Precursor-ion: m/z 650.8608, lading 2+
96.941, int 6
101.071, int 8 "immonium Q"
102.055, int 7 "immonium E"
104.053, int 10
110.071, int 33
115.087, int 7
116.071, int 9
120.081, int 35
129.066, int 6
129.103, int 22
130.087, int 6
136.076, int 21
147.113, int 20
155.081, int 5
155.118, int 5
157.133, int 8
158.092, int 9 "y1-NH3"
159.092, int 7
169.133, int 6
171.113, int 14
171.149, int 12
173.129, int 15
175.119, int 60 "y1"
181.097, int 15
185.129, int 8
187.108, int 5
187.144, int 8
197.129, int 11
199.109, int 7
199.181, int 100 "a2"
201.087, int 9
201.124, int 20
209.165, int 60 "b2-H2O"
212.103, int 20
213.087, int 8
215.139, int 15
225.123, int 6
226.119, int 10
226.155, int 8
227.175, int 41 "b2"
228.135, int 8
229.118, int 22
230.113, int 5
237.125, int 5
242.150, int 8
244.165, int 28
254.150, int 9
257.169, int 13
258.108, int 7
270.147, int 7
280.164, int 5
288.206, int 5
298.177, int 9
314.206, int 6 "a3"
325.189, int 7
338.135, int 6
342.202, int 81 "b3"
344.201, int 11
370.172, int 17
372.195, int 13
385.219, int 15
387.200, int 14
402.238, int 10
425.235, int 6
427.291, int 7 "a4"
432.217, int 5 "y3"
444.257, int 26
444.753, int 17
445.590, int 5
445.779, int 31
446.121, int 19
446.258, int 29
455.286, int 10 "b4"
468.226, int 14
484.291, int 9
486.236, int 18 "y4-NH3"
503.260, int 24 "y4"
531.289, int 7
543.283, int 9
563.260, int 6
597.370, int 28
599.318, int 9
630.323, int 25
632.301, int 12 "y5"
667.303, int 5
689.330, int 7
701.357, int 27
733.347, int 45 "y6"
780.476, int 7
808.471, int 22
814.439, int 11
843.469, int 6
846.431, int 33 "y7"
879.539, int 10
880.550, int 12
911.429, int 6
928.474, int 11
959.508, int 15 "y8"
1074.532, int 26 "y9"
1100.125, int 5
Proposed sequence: LIDLLTEAQER
Confidence in the match: confident
Modifications: none
Chemical formula: C56H97N15O20
Theoretical neutral mass: 1299.7034 Da
Error: +2.8 ppm
Explained intensity: 36%
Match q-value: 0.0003

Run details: Digested with trypsin. Spectra from Q Exactive, fragmentation method HCD.